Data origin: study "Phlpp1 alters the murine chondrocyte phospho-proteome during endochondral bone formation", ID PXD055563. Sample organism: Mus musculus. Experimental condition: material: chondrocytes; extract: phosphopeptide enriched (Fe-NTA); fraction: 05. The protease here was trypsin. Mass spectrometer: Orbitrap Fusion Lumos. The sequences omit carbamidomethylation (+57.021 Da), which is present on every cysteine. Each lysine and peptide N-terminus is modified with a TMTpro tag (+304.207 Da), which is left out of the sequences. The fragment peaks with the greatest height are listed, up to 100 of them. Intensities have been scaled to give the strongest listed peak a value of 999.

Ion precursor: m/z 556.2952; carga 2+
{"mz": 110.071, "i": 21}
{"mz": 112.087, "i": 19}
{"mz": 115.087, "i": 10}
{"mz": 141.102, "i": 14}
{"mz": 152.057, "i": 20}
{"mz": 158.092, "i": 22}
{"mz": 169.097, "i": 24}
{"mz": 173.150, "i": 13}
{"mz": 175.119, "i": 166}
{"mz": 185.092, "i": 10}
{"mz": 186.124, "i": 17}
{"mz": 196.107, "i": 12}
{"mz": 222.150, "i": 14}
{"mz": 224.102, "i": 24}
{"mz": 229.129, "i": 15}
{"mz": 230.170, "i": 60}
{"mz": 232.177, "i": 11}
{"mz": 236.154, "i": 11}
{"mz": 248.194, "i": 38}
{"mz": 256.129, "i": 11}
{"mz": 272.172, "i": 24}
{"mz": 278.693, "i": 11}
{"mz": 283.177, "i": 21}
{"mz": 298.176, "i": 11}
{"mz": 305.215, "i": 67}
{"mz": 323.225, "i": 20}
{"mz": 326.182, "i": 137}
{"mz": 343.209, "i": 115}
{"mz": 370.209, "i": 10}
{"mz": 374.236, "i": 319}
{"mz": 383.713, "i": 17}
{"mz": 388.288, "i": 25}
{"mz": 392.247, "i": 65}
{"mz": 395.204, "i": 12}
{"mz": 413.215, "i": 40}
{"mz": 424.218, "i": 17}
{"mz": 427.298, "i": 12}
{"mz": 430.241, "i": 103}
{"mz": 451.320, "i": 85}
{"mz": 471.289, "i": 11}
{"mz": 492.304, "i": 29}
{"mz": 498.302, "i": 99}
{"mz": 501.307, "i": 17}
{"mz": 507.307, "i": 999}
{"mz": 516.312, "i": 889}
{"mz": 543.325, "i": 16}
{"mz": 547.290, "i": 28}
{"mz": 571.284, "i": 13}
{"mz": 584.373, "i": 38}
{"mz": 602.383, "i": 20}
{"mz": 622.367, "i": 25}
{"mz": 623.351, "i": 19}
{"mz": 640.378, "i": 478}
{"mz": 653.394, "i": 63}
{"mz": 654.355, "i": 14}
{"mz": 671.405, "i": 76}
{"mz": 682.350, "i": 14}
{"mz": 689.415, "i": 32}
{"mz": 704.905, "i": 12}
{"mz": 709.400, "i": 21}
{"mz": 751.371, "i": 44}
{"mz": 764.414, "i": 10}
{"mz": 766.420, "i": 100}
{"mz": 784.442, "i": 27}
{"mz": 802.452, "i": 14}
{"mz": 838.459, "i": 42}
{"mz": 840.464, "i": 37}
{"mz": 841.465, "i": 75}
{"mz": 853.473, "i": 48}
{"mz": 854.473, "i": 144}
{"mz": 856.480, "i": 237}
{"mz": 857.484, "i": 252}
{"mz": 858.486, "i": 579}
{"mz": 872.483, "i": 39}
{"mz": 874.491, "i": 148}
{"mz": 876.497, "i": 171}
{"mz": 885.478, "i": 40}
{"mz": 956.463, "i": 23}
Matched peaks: 175.119 y1 +R, 343.209 y3 +PA, 430.241 y4 +S, 543.325 y5 +L, 640.378 y6 +P, 682.350 b3 +S(ph)PL, 158.092 y1-17, 229.129 y2-17, 326.182 y3-17, 413.215 y4-17, 622.367 y6-18, 623.351 y6-17, 471.289 b2-98, 584.373 b3-98, 671.405 b4-98, 751.371 b4-18, 654.355 a3, 507.307 p-98(2+), 547.290 p-18(2+), 256.129 internal SPA, 298.176 internal PLS, 112.087 immonium R-17, 305.215 intact tag
Best hit: S(ph)PLSPAR
Probability correct: 0.99
Chemical formula: C39[13C]7H80N11[15N]2O16P
Calculated monoisotopic mass: 1110.5759 Da
Precursor mass error: -0.1 ppm
Intensity explained: 37%
Bond coverage: 5 of 6
Species: Mus musculus